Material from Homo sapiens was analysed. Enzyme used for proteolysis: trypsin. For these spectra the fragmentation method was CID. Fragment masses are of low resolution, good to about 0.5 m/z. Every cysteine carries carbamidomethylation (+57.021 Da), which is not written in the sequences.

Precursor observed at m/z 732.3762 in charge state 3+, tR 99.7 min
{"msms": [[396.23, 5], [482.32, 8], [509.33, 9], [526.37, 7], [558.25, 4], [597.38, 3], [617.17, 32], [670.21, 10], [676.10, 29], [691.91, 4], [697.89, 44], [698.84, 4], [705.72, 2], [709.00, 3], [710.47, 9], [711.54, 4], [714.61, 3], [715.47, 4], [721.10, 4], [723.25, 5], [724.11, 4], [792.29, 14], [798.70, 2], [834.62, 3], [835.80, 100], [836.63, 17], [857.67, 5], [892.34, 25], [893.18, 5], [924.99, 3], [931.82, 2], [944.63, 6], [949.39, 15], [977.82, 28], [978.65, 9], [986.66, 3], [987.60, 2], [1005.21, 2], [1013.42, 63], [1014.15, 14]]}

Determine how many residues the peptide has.
Length: 21 residues.

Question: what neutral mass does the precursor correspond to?
The value is 2194.107 Da, the product of (m/z − 1.00728) and 3.

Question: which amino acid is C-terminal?
Arginine, symbol R.

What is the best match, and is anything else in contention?
AVAGNISDPGLQKSFLDSGYR (very strong, 99%)

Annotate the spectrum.
y4 482.32
y5 +D 597.38
y6 +L 710.47
y8 +SF 944.63
y14++ 792.29
y15++ +S 835.80
y17++ +NI 949.39
y18++ +G 977.82
y19++ +A 1013.42
y19+++ 676.10
b6 526.37
b14++ 670.21
b6-NH3 509.33
y16++ or b18-H2O++ 892.34
y6 M+1 711.54